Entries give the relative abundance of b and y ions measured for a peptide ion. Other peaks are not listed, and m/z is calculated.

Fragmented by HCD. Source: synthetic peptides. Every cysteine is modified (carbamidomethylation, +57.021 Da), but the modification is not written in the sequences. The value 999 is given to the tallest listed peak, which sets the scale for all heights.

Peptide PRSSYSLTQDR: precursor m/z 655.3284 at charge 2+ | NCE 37
175.119 999 y1
254.161 317 b2
290.146 63 y2
339.664 25 b6 2+
341.193 31 b3
418.204 46 y3
428.225 20 b4
446.730 33 b8 2+
519.252 119 y4
591.289 82 b5
606.802 160 y10 2+
632.336 101 y5
678.321 178 b6
719.368 205 y6
791.405 207 b7
882.432 135 y7
892.452 113 b8
969.464 226 y8
1020.511 87 b9
1056.496 702 y9
1135.538 459 b10

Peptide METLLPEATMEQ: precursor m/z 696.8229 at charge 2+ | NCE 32
147.076 750 y1
261.090 507 b2
276.119 272 y2
362.138 691 b3
407.159 142 y3
475.222 331 b4
508.207 82 y4
579.244 87 y5
588.306 207 b5
805.340 999 y7
814.401 54 b7
885.439 72 b8
918.424 78 y8
986.486 26 b9

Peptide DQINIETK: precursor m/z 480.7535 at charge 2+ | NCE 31
147.113 122 y1
244.093 999 b2
248.160 515 y2
357.177 124 b3
377.203 292 y3
471.220 26 b4
490.287 248 y4
584.304 9 b5
604.330 814 y5
717.414 975 y6

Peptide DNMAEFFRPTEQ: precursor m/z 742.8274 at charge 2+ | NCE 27
147.076 363 y1
230.077 999 b2
276.119 52 y2
361.118 567 b3
377.167 17 y3
432.155 274 b4
474.219 451 y4
561.197 154 b5
628.292 36 y10 2+
630.321 493 y5
708.266 93 b6
777.389 565 y6
855.334 21 b7
924.457 796 y7
1011.435 347 b8
1053.500 675 y8
1124.537 540 y9
1209.536 36 b10
1255.578 72 y10
1338.578 67 b11

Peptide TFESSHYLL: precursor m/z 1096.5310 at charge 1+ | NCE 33
249.123 221 b2
378.166 193 b3
465.198 73 b4
545.308 230 y4
552.230 89 b5
632.340 75 y5
689.289 970 b6
719.372 56 y6
852.352 999 b7
965.436 292 b8

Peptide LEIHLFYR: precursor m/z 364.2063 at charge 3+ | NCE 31
175.119 166 y1
243.134 46 b2
247.142 10 b4 2+
338.182 148 y2
368.200 999 y5 2+
424.742 95 y6 2+
485.251 630 y3
489.264 43 y7 2+
493.277 36 b4
598.335 897 y4
735.394 300 y5

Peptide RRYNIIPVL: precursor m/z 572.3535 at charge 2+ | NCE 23
132.102 37 y1
328.223 930 y3
408.746 961 b6 2+
441.307 97 y4
457.272 198 b7 2+
476.273 74 b3
506.806 999 b8 2+
703.400 83 b5
816.484 529 b6

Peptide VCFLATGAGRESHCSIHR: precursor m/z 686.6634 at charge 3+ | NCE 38
175.119 999 y1
260.106 847 b2
312.178 83 y2
407.175 252 b3
625.303 167 b12 2+
655.313 89 y11 2+
672.325 74 y5
683.823 358 y12 2+
692.344 70 b6
734.347 514 y13 2+
769.866 943 y14 2+
809.384 221 y6
826.408 636 y15 2+
896.416 82 y7
899.942 955 y16 2+
979.957 302 y17 2+

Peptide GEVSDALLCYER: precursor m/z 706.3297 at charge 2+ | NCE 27
175.119 171 y1
187.071 404 b2
286.140 135 b3
304.162 115 y2
373.172 127 b4
467.225 262 y3
559.236 57 b6
627.255 657 y4
672.320 67 b7
740.340 627 y5
853.424 472 y6
924.461 399 y7
1039.488 412 y8
1126.520 999 y9
1225.588 187 y10

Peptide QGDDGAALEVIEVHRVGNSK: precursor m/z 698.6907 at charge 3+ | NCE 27
147.113 43 y1
186.087 43 b2
399.222 33 y7 2+
405.209 46 y4
416.141 29 b4
448.757 61 y8 2+
504.278 59 y5
513.278 78 y9 2+
569.820 119 y10 2+
619.354 245 y11 2+
660.379 62 y6
683.875 392 y12 2+
740.418 650 y13 2+
775.936 999 y14 2+
797.438 116 y7
811.455 218 y15 2+
839.965 461 y16 2+
897.479 182 y17 2+
954.992 149 y18 2+
983.503 270 y19 2+
1025.549 89 y9
1138.633 53 y10

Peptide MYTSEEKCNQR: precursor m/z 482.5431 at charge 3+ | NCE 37
175.119 341 y1
295.111 105 b2
303.178 97 y2
353.177 158 y5 2+
417.220 276 y3
417.698 110 y6 2+
482.219 82 y7 2+
525.735 425 y8 2+
576.259 428 y9 2+
577.251 999 y4
657.791 105 y10 2+
705.346 567 y5
834.389 551 y6
963.431 308 y7
1050.463 410 y8
1151.511 60 y9